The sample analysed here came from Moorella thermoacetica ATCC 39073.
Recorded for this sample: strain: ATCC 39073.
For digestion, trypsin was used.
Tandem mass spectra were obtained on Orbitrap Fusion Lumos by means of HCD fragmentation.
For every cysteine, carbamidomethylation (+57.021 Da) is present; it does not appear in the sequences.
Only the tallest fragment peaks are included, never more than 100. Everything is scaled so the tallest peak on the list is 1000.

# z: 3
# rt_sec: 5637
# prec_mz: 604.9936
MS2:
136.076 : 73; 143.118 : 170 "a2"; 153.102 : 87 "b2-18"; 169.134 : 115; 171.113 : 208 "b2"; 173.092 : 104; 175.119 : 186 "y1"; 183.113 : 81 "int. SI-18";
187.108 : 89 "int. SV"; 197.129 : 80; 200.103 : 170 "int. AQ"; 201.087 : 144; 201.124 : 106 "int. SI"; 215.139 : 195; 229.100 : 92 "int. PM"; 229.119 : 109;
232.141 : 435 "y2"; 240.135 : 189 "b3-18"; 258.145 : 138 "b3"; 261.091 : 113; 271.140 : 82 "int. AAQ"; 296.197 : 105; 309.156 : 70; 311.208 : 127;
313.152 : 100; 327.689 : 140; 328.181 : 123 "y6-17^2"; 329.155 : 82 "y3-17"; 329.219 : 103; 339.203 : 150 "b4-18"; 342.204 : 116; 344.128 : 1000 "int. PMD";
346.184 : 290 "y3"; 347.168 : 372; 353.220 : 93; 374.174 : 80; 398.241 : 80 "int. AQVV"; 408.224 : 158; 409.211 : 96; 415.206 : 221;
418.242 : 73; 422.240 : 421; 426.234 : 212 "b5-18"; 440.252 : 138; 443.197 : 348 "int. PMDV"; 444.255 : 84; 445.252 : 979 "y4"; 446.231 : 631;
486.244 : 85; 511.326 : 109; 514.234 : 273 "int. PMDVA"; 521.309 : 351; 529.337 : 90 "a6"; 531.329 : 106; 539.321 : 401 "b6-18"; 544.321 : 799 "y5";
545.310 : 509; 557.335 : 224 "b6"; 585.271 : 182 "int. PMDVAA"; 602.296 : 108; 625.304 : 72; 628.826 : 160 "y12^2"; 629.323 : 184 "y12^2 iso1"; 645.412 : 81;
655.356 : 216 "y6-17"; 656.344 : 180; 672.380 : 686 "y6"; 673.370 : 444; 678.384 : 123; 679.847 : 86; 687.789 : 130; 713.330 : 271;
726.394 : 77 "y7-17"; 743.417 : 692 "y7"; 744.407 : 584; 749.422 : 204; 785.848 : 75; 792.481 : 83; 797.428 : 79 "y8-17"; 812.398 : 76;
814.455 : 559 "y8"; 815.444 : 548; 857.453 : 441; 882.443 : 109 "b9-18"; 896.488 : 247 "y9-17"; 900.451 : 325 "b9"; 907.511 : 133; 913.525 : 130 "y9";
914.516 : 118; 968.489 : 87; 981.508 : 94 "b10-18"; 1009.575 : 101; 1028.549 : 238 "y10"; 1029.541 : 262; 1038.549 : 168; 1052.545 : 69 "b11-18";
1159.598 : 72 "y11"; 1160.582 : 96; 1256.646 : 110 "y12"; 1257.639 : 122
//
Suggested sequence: LGSVSIPMDVAAQVVNGR
Assignment confidence: confident, 99%
Theoretical neutral mass: 1811.9564 Da
Intensity explained: 54%
Cleavages seen: 14 of 17
Protein's organism: Moorella thermoacetica
Stretches of unproven order: L1-G2, V4-I6
Probable co-eluting peptide: AEIFAGLVFDK, charge 2, m/z 605.33; its peaks: b2 201.087, y3 409.211, y6 678.384, y7 749.422, y9 1009.575